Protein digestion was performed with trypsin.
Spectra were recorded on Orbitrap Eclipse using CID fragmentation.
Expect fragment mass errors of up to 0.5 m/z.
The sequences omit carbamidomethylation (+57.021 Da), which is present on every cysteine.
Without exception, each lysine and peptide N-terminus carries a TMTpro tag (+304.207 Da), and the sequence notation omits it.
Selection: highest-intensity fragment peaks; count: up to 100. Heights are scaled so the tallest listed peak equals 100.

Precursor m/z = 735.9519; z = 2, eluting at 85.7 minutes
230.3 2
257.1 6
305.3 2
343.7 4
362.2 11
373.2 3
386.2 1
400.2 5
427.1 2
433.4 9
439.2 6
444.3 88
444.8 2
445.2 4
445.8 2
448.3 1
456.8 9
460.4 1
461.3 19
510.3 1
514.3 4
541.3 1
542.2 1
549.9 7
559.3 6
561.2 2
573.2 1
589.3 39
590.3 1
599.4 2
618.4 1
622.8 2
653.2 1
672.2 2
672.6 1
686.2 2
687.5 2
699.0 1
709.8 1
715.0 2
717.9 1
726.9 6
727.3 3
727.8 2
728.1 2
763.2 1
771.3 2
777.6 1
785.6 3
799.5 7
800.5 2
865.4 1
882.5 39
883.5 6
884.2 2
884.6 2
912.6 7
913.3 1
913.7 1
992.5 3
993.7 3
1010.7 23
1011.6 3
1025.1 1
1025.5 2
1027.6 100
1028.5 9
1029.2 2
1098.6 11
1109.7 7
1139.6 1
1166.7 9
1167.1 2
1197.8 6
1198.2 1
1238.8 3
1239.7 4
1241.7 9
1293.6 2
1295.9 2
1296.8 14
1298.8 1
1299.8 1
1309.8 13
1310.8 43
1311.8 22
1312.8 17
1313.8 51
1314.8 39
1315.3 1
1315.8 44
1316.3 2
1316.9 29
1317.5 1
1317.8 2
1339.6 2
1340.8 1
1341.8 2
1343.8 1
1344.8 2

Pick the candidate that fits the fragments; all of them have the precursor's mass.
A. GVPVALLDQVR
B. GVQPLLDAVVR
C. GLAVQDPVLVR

Answer: B (GVQPLLDAVVR). Number of matched b and y ions: 9 for A, 18 for B and 4 for C.

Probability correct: 0.99
Peaks accounted for: 373.2 is y3 | 444.3 is y4 | 559.3 is y5 | 785.6 is y7 | 882.5 is y8 | 1010.7 is y9 | 1109.7 is y10 | 362.2 is b1 | 461.3 is b2 | 589.3 is b3 | 799.5 is b5 | 912.6 is b6 | 1027.6 is b7 | 1098.6 is b8 | 1197.8 is b9 | 1296.8 is b10 | 257.1 is y2-NH3 | 992.5 is y9-H2O | 433.4 is a2 | 590.3 is b3 iso1 | 800.5 is b5 iso1 | 883.5 is y8 iso1 | 1011.6 is y9 iso1 | 1028.5 is b7 iso1